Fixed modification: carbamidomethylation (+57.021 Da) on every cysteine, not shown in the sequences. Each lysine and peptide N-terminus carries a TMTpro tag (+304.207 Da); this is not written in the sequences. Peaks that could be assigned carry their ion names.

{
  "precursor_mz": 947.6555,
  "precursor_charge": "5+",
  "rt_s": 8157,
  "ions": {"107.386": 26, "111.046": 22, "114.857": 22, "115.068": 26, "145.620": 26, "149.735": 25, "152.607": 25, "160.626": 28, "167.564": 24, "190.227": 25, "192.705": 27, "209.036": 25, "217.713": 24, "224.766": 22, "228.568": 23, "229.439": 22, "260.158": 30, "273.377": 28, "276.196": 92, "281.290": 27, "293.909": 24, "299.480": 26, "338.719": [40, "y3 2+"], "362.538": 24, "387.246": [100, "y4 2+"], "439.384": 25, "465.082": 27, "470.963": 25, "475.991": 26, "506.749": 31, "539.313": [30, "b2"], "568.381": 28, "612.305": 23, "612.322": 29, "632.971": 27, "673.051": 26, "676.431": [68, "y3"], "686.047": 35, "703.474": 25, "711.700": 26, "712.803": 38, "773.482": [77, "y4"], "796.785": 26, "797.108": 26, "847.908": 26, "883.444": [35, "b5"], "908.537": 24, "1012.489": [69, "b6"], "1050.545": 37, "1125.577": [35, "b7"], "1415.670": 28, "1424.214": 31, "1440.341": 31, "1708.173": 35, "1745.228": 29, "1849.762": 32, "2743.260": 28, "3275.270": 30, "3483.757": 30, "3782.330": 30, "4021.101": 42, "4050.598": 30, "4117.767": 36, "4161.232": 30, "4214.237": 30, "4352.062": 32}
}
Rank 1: AYSQEEITQGFEETGDTLYAPY(+79.97)STHFQLQNQPPQK
Est. probability: 0.30
Runners-up: AYSQEEITQGFEETGDTLY(+79.97)APYSTHFQLQNQPPQK (0.25)
Observed mass: 4733.241 Da

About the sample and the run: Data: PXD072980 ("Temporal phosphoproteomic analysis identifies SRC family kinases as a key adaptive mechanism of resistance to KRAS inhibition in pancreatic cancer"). The sample was sourced from Homo sapiens. The sample: strain: SU.86.86; material: pancreatic cancer cells. Peptides were generated by digestion with trypsin. Recorded with HCD fragmentation (instrument: Orbitrap Exploris 480).